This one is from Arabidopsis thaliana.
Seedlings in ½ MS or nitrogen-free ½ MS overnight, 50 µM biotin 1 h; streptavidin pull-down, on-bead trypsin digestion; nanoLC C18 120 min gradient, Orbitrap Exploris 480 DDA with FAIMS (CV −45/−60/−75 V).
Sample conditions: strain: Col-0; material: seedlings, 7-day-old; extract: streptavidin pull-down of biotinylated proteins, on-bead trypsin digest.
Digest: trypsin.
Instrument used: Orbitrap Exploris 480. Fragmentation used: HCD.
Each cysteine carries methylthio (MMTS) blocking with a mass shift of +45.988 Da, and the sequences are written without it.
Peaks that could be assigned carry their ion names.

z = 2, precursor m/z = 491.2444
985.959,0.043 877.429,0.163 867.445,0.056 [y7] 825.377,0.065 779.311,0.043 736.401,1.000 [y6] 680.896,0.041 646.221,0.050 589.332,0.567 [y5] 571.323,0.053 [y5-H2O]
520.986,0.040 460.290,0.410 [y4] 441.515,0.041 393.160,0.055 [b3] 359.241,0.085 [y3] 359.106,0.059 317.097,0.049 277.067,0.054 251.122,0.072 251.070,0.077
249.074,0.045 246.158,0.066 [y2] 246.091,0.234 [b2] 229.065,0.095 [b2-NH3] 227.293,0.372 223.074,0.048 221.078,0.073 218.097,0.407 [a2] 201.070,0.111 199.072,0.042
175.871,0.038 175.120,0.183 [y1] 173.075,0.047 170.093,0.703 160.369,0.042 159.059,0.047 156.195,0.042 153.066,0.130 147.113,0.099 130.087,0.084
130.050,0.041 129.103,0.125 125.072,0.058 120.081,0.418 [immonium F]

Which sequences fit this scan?
NMFETIAR (confidence 0.99)